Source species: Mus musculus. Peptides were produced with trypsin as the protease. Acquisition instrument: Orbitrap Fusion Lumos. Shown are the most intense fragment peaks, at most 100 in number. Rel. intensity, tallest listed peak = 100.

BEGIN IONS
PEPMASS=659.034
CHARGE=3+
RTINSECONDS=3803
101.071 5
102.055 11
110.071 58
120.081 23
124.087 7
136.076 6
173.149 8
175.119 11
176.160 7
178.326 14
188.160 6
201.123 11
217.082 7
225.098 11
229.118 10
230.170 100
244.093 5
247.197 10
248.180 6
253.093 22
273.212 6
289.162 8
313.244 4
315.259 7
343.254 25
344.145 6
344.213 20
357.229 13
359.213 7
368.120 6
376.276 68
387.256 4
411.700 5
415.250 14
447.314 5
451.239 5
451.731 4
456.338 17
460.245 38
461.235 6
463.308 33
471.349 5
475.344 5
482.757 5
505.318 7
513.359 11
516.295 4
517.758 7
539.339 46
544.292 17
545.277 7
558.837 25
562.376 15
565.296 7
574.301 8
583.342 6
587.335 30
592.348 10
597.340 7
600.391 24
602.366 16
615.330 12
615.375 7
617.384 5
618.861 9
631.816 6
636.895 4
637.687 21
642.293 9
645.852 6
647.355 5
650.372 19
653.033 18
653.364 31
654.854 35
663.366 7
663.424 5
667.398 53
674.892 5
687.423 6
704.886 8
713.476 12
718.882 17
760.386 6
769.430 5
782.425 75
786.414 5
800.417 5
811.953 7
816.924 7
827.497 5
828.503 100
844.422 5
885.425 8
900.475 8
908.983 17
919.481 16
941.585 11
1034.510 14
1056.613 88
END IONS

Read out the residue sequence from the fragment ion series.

Precursor (3+) at m/z 659.034: neutral mass 1974.080 Da.

Series: y; read from: C-terminus; start: water plus a proton (19.018):
y1 376.276: +357.258 = K(+229.16)
y2 539.339: +163.063 = Y
y3 667.398: +128.059 = Q
y4 782.425: +115.027 = a mass that would fit D
y5 919.481: +137.056 = H
y6 1034.510: +115.029 = D
What is left from the last y ion to MH+: 940.58 = an unread stretch

b series, N-terminal end first, starting from the mass of a proton (1.007):
b1 343.254: +342.247 = L/I with the terminal +229.16
b2 456.338: +113.084 = L/I
b3 513.359: +57.021 = G
b4 600.391: +87.032 = S
b5 713.476: +113.085 = L/I
b6 828.503: +115.027 = D
b7 941.585: +113.082 = L/I
b8 1056.613: +115.028 = D

So far the sequence reads [TMT6plex]-LLGSLDLDH[gap 115.027]QYK[TMT6plex], with masses in place of the unread parts. Any L could be I.

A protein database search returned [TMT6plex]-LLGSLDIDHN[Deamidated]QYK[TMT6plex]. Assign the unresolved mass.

115.027 Da is N[Deamidated], whose residues add up to 115.027.
Whole peptide: calculated 1974.083 Da, measured 1974.080.

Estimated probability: 0.99
Ion assignments: {"101.07": "immonium Q", "110.07": "immonium H", "136.08": "immonium Y", "201.12": "internal SL", "225.10": "internal DH-CO", "229.12": "internal LD", "230.17": "cleaved tag", "244.09": "internal N[Deamidated]Q", "253.09": "internal DH", "315.26": "a1", "343.25": "b1", "344.15": "internal DID", "368.12": "internal DHN[Deamidated]", "376.28": "y1", "451.73": "y5-NH3²⁺", "456.34": "b2", "460.25": "y5²⁺", "513.36": "b3", "517.76": "y6²⁺", "539.34": "y2", "565.30": "y7-H2O²⁺", "574.30": "y7²⁺", "597.34": "b9²⁺", "600.39": "b4", "631.82": "y8²⁺", "645.85": "b10-H2O²⁺", "650.37": "y3-NH3", "653.03": "parent-H2O³⁺", "653.36": "parent-NH3³⁺", "654.85": "b10²⁺", "667.40": "y3", "713.48": "b5", "718.88": "b11²⁺", "760.39": "y11²⁺", "782.43": "y4", "800.42": "b12²⁺", "816.92": "y12²⁺", "828.50": "b6", "919.48": "y5", "941.59": "b7", "1034.51": "y6", "1056.61": "b8"}